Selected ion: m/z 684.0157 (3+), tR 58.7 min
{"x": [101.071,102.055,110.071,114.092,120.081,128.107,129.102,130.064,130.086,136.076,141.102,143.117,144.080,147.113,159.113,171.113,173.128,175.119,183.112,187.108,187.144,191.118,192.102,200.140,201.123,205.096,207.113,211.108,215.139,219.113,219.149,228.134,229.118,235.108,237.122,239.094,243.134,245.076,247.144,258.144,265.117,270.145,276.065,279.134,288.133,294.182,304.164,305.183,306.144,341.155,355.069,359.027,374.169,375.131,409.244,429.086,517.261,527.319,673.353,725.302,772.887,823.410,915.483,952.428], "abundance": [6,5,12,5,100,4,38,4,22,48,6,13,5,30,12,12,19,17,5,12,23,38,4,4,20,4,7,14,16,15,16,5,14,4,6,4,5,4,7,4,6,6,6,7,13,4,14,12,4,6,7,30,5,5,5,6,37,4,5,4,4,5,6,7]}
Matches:
1) AFSVTIEDGSKLEGVPDSAK | highly likely, 90%
Elemental formula: C89H144N22O33
Calculated monoisotopic mass: 2049.0266 Da
Precursor mass error: -0.7 ppm
Bonds covered: 9 of 19
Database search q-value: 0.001
Protein: oligopeptidase A (PTTT1_LOCUS2344, A0A8J9RZ95)
Protein positions: 191-210
Species: Phaeodactylum tricornutum
Measured neutral mass: 2049.025 Da
Peak annotations:
| m/z | ion |
|---|---|
| 102.06 | imm(E) |
| 120.08 | imm(F) |
| 129.10 | y1-H2O |
| 130.09 | y1-NH3 |
| 147.11 | y1 |
| 191.12 | a2 |
| 200.14 | y2-H2O |
| 201.12 | y2-NH3 |
| 219.11 | b2 |
| 288.13 | b3-H2O |
| 305.18 | y3 |
| 306.14 | b3 |
| 517.26 | y5 |
| 673.35 | y7 |
| 772.89 | y15++ |
| 823.41 | y16++ |
| 915.48 | y9 |

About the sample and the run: Origin (species): Phaeodactylum tricornutum. Experimental condition: strain: Pt1 CCMP2561; material: cells; time: 7 days. Proteolysis was carried out with trypsin. Peptides were fragmented with HCD and the spectra were recorded on Q Exactive HF.